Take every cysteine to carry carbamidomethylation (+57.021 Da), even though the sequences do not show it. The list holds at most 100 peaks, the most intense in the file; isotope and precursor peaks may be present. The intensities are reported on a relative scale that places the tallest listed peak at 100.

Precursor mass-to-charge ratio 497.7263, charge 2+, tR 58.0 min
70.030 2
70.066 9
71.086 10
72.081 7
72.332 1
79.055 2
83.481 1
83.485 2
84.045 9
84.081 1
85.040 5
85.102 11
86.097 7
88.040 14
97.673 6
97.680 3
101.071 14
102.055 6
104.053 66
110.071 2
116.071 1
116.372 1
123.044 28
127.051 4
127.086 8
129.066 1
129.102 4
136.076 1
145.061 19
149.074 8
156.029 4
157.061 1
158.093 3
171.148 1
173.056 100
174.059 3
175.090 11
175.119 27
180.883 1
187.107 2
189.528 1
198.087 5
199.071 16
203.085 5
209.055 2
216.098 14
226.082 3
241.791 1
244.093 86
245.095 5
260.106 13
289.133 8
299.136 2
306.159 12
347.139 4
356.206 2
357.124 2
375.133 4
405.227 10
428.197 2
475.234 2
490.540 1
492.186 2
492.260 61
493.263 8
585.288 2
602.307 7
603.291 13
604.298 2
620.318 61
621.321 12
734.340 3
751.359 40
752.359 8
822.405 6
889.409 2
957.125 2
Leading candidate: DGAMQSVMR
Confidence: 99%
Modified residues: none; Monoisotopic mass: 993.4372 Da; Bonds covered: 7 of 8; Protein match: Mitochondrial RNA binding complex 1 subunit (LtaPh_2119400, A0A640KLW5); Protein positions: 209-217
What each peak is: 173.06 b2+, 244.09 b3+, 104.05 imm. M, 492.26 y4+, 620.32 y5+, 751.36 y6+, 175.12 y1+, 145.06 a2+, 88.04 a1+, 216.10 a3+, 101.07 imm. Q, 603.29 y5-NH3+, 260.11 int MQ, 306.16 y2+, 621.32 y5+ M+1, 175.09 int AM-CO, 405.23 y3+, 84.05 imm. Q-NH3, 493.26 y4+ M+1, 752.36 y6+ M+1, 289.13 y2-NH3+, 602.31 y5-H2O+, 72.08 imm. V, 245.10 b3+ M+1, 203.09 int AM, 347.14 a4+, 375.13 b4+, 174.06 b2+ M+1, 226.08 b3-H2O+, 158.09 y1-NH3+, 187.11 int SV, 357.12 b4-H2O+, 604.30 y5-NH3+ M+1, 475.23 y4-NH3+, 129.07 int GA

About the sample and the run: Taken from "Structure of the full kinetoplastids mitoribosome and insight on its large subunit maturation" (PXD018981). The study's record names Leishmania tarentolae and Trypanosoma cruzi cruzi. The protease used was trypsin. Setup: Q Exactive, HCD.